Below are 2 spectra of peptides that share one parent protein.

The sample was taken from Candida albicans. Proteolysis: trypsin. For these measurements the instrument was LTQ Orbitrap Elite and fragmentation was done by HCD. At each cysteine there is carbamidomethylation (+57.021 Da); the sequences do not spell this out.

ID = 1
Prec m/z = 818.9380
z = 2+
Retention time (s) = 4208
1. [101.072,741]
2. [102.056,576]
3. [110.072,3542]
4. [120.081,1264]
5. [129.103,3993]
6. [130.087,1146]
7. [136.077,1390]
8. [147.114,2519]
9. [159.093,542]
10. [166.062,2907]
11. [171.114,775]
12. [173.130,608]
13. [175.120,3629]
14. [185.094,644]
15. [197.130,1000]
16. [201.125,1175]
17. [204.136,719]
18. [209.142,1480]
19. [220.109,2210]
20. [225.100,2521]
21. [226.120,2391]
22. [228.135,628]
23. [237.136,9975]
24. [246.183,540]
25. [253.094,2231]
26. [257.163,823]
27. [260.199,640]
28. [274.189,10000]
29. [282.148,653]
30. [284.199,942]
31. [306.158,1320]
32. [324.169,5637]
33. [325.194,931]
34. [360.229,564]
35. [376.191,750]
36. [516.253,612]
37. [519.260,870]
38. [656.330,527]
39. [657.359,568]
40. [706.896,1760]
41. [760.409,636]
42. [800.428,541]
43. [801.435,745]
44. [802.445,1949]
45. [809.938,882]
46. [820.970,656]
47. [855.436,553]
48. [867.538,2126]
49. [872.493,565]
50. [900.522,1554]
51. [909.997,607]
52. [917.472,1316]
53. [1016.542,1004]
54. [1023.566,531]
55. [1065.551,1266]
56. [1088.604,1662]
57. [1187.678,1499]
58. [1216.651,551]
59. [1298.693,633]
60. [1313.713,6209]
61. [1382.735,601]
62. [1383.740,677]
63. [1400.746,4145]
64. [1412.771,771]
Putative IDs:
1. VHSPSLVDQAELVSR	0.99
Fragment ions: Imm-Q (101.072); Imm-E (102.056); Imm-H (110.072); internal SL-CO (173.130); y1 (175.120); internal SP (185.094); internal SL (201.125); a2 (209.142); internal HS (225.100); b2 (237.136); b3-H2O (306.158); b3 (324.169); y12++ (657.359); y7 (802.445); precursor-H2O++ (809.938); y8 (917.472); y9 (1016.542); y11 (1216.651); y12 (1313.713); y13-H2O (1382.735); y13-H2O M+1 (1383.740); y13 (1400.746)

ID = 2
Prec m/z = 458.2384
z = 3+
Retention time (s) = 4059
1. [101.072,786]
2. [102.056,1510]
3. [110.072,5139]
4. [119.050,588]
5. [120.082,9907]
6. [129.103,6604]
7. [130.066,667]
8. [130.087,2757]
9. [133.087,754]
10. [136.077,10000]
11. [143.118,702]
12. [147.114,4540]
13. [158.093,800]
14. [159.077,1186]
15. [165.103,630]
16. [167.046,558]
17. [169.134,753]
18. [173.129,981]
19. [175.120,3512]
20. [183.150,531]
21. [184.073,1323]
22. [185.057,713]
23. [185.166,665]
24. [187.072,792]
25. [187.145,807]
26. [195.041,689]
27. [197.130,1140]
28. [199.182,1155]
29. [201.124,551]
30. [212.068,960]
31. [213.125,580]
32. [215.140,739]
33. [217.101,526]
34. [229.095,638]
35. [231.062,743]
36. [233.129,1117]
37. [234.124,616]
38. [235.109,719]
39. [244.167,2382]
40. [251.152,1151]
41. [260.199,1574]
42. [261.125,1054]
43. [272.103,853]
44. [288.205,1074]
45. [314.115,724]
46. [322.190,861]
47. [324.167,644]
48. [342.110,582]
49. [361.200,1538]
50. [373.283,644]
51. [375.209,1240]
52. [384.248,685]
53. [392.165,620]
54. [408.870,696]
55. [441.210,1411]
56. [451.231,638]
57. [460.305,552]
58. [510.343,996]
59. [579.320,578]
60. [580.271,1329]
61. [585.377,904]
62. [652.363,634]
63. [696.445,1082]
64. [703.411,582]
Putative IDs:
1. NNFDDASVHILK	0.90
Fragment ions: Imm-H (110.072); Imm-F (120.082); y1-H2O (129.103); y1-NH3 (130.087); y1 (147.114); y3++ (187.145); b2-NH3 (212.068); b2 (229.095); y2 (260.199); internal SVH (324.167); y3 (373.283); y7++ (384.248); y4 (510.343); y6 (696.445)

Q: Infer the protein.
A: Serine/threonine-protein kinase TOR (TOR1, A0A1D8PHX3).